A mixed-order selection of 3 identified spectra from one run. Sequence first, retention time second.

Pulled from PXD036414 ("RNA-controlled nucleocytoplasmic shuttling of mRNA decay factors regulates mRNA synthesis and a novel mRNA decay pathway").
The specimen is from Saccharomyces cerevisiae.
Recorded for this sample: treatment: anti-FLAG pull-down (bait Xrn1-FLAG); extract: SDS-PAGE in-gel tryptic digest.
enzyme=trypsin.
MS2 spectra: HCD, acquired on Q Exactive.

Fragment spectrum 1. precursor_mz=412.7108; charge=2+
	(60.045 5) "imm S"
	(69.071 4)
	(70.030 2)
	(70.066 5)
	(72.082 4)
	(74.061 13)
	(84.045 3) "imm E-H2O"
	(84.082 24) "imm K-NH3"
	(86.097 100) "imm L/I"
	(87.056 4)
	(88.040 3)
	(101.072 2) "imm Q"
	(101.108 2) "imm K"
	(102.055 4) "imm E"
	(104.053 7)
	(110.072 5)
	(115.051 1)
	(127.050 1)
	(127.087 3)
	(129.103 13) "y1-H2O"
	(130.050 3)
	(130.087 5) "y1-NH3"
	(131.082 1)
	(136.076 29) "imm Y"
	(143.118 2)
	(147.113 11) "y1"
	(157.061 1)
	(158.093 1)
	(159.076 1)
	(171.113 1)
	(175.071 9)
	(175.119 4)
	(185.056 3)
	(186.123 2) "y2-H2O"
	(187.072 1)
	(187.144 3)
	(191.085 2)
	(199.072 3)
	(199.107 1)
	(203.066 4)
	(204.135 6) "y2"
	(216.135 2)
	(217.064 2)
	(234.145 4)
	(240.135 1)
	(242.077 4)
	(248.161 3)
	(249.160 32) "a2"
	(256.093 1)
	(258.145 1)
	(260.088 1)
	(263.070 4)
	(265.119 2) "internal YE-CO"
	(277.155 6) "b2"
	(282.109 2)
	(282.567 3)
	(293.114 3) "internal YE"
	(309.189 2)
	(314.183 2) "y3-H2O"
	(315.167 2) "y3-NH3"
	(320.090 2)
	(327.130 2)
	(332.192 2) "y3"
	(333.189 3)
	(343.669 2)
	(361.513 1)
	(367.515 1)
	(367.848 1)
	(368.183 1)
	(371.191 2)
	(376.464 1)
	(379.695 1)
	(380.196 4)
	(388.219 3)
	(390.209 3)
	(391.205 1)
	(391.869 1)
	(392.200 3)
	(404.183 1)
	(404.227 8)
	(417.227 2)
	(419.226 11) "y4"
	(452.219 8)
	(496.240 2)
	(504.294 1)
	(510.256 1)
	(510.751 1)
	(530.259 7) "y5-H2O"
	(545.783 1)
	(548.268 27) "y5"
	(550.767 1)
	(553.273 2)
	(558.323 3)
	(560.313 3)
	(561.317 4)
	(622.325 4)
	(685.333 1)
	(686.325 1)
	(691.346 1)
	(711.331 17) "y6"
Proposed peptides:
#1 IYESQGK | 0.99
tR = 44.9 min

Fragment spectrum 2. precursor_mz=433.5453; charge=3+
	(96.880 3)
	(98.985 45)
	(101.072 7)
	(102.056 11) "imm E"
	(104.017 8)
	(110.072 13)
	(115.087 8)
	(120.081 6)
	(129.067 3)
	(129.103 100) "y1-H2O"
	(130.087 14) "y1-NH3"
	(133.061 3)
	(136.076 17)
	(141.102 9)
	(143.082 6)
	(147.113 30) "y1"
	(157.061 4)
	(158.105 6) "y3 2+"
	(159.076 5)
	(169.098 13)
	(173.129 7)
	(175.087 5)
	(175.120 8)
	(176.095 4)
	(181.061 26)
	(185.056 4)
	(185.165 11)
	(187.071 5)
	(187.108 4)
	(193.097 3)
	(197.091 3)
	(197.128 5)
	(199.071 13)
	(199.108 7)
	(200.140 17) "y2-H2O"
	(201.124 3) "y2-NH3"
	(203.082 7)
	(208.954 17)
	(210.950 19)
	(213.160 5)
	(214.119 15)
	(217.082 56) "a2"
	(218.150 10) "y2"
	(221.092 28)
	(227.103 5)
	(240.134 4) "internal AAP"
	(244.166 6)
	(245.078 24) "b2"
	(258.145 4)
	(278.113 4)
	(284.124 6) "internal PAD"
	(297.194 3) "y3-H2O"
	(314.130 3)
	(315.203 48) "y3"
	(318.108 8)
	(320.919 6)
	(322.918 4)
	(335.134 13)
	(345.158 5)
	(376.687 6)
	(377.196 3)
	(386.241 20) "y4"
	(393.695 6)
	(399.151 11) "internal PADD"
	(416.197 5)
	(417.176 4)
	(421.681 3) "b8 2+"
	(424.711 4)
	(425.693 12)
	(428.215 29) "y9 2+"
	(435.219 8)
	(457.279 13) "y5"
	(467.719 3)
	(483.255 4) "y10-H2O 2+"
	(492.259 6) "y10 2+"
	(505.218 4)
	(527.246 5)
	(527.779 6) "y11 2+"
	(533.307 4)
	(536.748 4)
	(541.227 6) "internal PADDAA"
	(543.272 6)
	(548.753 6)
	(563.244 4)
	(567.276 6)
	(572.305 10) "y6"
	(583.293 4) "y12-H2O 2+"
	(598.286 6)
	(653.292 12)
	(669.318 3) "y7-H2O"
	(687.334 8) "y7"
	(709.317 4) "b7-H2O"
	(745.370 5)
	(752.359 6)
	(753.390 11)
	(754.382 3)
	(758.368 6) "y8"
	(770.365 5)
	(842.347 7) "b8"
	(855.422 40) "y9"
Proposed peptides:
#1 DEAKPADDAAPAK | 0.99
tR = 44.9 min

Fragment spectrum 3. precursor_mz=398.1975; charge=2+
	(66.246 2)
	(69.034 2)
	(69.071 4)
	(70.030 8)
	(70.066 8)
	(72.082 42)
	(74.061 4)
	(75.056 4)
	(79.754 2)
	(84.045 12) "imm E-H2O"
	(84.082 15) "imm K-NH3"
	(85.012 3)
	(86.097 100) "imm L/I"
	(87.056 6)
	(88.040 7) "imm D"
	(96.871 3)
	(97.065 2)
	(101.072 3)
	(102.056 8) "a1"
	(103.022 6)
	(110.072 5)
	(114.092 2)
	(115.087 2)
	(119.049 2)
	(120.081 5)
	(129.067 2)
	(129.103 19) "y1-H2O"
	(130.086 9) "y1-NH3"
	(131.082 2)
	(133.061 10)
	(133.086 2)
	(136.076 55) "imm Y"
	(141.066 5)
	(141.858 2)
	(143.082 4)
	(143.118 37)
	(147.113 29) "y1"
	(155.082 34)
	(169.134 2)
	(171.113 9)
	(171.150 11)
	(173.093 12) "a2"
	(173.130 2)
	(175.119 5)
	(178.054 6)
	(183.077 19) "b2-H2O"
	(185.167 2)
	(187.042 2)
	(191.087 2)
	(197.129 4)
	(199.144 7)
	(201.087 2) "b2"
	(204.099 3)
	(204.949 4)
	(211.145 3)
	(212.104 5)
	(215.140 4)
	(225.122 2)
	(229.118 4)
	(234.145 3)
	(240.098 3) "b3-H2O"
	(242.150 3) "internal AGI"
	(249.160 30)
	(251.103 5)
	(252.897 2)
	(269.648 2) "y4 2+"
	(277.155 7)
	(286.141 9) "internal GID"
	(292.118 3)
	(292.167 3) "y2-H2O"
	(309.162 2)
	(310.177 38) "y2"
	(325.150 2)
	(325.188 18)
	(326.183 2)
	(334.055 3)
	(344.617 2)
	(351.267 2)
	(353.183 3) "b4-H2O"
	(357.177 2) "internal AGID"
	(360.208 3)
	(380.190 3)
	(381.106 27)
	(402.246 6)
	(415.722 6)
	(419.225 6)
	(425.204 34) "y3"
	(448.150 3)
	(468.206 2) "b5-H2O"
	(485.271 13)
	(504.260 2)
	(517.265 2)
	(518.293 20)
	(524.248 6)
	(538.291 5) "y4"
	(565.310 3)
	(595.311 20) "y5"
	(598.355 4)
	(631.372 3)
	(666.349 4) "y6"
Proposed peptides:
#1 EAGIDYK | 0.99
tR = 56.7 min